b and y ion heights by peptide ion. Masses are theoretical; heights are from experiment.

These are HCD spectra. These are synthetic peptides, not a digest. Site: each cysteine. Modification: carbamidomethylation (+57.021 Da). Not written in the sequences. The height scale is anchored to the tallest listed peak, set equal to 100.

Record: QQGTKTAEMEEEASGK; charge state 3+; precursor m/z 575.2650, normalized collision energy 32
1181.499 (20) = y11, 1080.451 (14) = y10, 1009.414 (24) = y9, 880.372 (55) = y8, 789.341 (13) = b15^2+,
749.331 (100) = y7, 734.335 (33) = y14^2+, 655.301 (16) = y12^2+, 620.289 (77) = y6, 491.246 (38) = y5,
488.232 (6) = b9^2+, 440.689 (11) = y8^2+, 362.203 (60) = y4, 291.166 (62) = y3, 257.124 (9) = b2,
204.134 (38) = y2, 147.113 (38) = y1

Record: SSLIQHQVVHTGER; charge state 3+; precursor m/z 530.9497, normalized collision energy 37
1190.603 (6) = y10, 1062.544 (27) = y9, 992.552 (4) = b9, 925.485 (81) = y8, 893.484 (11) = b8,
797.426 (79) = y7, 794.416 (12) = b7, 752.405 (2) = y13^2+, 708.889 (9) = y12^2+, 698.358 (73) = y6,
666.357 (7) = b6, 652.347 (17) = y11^2+, 599.290 (100) = y5, 595.805 (7) = y10^2+, 531.776 (73) = y9^2+,
463.246 (16) = y8^2+, 462.231 (74) = y4, 447.246 (4) = b8^2+, 401.239 (5) = b4, 397.711 (2) = b7^2+,
361.183 (27) = y3, 349.683 (3) = y6^2+, 304.162 (2) = y2, 300.148 (22) = y5^2+, 288.155 (27) = b3,
175.119 (32) = y1, 175.071 (30) = b2

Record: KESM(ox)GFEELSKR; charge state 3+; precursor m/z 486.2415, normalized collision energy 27
1154.503 (1) = b10, 1067.471 (1) = b9, 965.505 (7) = y8, 954.387 (24) = b8, 908.484 (3) = y7,
825.345 (24) = b7, 761.415 (34) = y6, 696.302 (25) = b6, 664.811 (61) = y11^2+, 632.373 (65) = y5,
600.290 (63) = y10^2+, 577.755 (1) = b10^2+, 556.774 (10) = y9^2+, 549.234 (43) = b5, 534.239 (2) = b9^2+,
503.330 (79) = y4, 492.212 (6) = b4, 483.256 (17) = y8^2+, 477.697 (14) = b8^2+, 454.745 (7) = y7^2+,
413.176 (8) = b7^2+, 390.246 (100) = y3, 381.211 (16) = y6^2+, 348.655 (7) = b6^2+, 345.177 (3) = b3,
316.690 (38) = y5^2+, 303.214 (14) = y2, 275.121 (6) = b5^2+, 258.145 (6) = b2, 252.169 (39) = y4^2+,
246.610 (4) = b4^2+, 195.627 (8) = y3^2+, 175.119 (20) = y1, 152.111 (1) = y2^2+

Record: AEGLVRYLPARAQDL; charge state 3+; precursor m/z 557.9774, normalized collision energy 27
1046.563 (1) = y9, 902.509 (5) = b8, 883.500 (1) = y8, 800.944 (11) = y14^2+, 789.425 (12) = b7,
770.915 (12) = b14^2+, 770.416 (57) = y7, 736.423 (100) = y13^2+, 713.402 (4) = b13^2+, 707.912 (4) = y12^2+,
673.363 (3) = y6, 651.370 (11) = y11^2+, 649.372 (1) = b12^2+, 626.362 (4) = b6, 613.854 (1) = b11^2+,
602.326 (3) = y5, 601.836 (3) = y10^2+, 470.261 (1) = b5, 451.758 (3) = b8^2+, 395.216 (4) = b7^2+,
385.711 (16) = y7^2+, 371.193 (2) = b4, 313.685 (2) = b6^2+, 258.108 (5) = b3, 247.129 (3) = y2,
201.087 (24) = b2, 132.102 (8) = y1

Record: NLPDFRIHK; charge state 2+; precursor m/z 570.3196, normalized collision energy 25
1025.589 (1) = y8, 993.526 (3) = b8, 912.505 (54) = y7, 856.468 (1) = b7, 815.452 (3) = y6,
743.383 (1) = b6, 700.425 (8) = y5, 587.282 (1) = b5, 553.357 (1) = y4, 513.298 (5) = y8^2+,
497.267 (4) = b8^2+, 456.756 (100) = y7^2+, 440.214 (1) = b4, 408.230 (1) = y6^2+, 397.256 (1) = y3,
350.716 (3) = y5^2+, 325.187 (1) = b3, 284.172 (2) = y2, 228.134 (21) = b2, 147.113 (5) = y1

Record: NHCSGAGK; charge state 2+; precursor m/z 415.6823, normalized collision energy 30
716.314 (7) = y7, 684.252 (7) = b7, 627.230 (8) = b6, 579.255 (100) = y6, 556.193 (8) = b5,
499.172 (2) = b4, 419.225 (31) = y5, 412.140 (12) = b3, 358.661 (84) = y7^2+, 332.193 (14) = y4,
275.171 (11) = y3, 252.109 (77) = b2, 204.134 (41) = y2, 147.113 (47) = y1

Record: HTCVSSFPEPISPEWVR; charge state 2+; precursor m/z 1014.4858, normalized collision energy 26
1789.858 (3) = y15, 1629.827 (2) = y14, 1530.759 (12) = y13, 1443.727 (8) = y12, 1356.695 (14) = y11,
1342.610 (6) = b12, 1255.578 (9) = b11, 1209.626 (100) = y10, 1045.441 (24) = b9, 983.531 (47) = y8,
819.345 (55) = b7, 773.394 (23) = y6, 686.362 (22) = y5, 672.277 (13) = b6, 585.245 (12) = b5,
498.213 (30) = b4, 460.267 (10) = y3, 399.145 (7) = b3, 274.187 (3) = y2, 239.114 (43) = b2,
175.119 (11) = y1

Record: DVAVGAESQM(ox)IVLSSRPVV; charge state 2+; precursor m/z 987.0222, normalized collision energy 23
1588.836 (9) = y15, 1331.735 (16) = y12, 1329.672 (21) = b13, 1244.703 (11) = y11, 1216.588 (33) = b12,
1117.519 (17) = b11, 1116.645 (16) = y10, 929.509 (10) = y18^2+, 879.975 (47) = y17^2+, 856.525 (45) = y8,
844.456 (46) = y16^2+, 794.922 (19) = y15^2+, 757.457 (75) = y7, 729.341 (8) = b8, 644.373 (100) = y6,
642.309 (24) = b7, 557.341 (36) = y5, 513.267 (20) = b6, 470.309 (27) = y4, 385.208 (28) = b4,
314.207 (42) = y3, 286.140 (55) = b3, 215.103 (14) = b2

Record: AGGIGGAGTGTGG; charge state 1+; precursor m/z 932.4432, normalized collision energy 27
861.406 (7) = y12, 857.411 (11) = b12, 804.385 (24) = y11, 800.390 (35) = b11, 747.363 (18) = y10,
699.342 (17) = b10, 642.321 (42) = b9, 634.279 (100) = y9, 577.258 (50) = y8, 541.273 (24) = b8,
520.236 (38) = y7, 484.251 (40) = b7, 449.199 (53) = y6, 392.178 (13) = y5, 356.193 (7) = b5,
299.171 (7) = b4, 291.130 (9) = y4, 234.108 (6) = y3, 186.087 (3) = b3

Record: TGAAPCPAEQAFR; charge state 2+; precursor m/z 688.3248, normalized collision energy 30
1146.536 (5) = y10, 1075.499 (100) = y9, 978.446 (12) = y8, 818.416 (74) = y7, 721.363 (3) = y6,
650.326 (4) = y5, 573.772 (10) = y10^2+, 558.234 (2) = b6, 538.253 (49) = y9^2+, 521.283 (5) = y4,
489.727 (9) = y8^2+, 409.711 (5) = y7^2+, 398.203 (1) = b5, 393.224 (2) = y3, 322.187 (2) = y2,
301.151 (14) = b4, 230.114 (56) = b3, 175.119 (2) = y1, 159.076 (13) = b2

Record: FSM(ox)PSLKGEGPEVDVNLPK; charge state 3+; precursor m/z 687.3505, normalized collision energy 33
1381.732 (5) = y13, 1253.637 (26) = y12, 1196.616 (6) = y11, 1067.573 (19) = y10, 1010.552 (15) = y9,
993.471 (4) = b9, 957.469 (4) = b18^2+, 956.988 (4) = y18^2+, 913.499 (14) = y8, 839.954 (78) = y16^2+,
807.407 (4) = b7, 791.428 (7) = y15^2+, 784.456 (23) = y7, 747.912 (9) = y14^2+, 691.370 (14) = y13^2+,
685.388 (31) = y6, 679.312 (4) = b6, 570.361 (23) = y5, 534.290 (2) = y10^2+, 505.779 (13) = y9^2+,
471.293 (15) = y4, 382.143 (13) = b3, 357.250 (10) = y3, 244.166 (100) = y2, 235.108 (15) = b2,
147.113 (11) = y1

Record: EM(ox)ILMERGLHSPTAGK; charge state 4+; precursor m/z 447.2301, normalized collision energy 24
756.371 (4) = b13^2+, 698.872 (7) = y13^2+, 642.330 (14) = y12^2+, 576.810 (17) = y11^2+, 560.304 (31) = y6,
552.957 (15) = y15^3+, 512.288 (12) = y10^2+, 503.945 (81) = y14^3+, 473.272 (44) = y5, 466.250 (100) = y13^3+,
438.550 (4) = b11^3+, 428.556 (68) = y12^3+, 409.539 (4) = b10^3+, 384.876 (31) = y11^3+, 376.219 (7) = y4,
349.185 (9) = y7^2+, 280.656 (11) = y6^2+, 277.085 (4) = b2, 275.171 (3) = y3, 237.140 (19) = y5^2+,
204.134 (5) = y2, 147.113 (16) = y1

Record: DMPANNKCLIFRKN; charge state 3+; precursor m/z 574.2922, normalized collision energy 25
931.376 (1) = b8, 794.908 (1) = b13^2+, 737.901 (100) = y12^2+, 689.375 (7) = y11^2+, 677.409 (2) = y5,
653.856 (5) = y10^2+, 596.835 (1) = y9^2+, 564.325 (5) = y4, 539.813 (1) = y8^2+, 475.766 (1) = y7^2+,
344.127 (1) = b3, 339.208 (1) = y5^2+, 282.666 (1) = y4^2+, 247.075 (9) = b2, 133.061 (4) = y1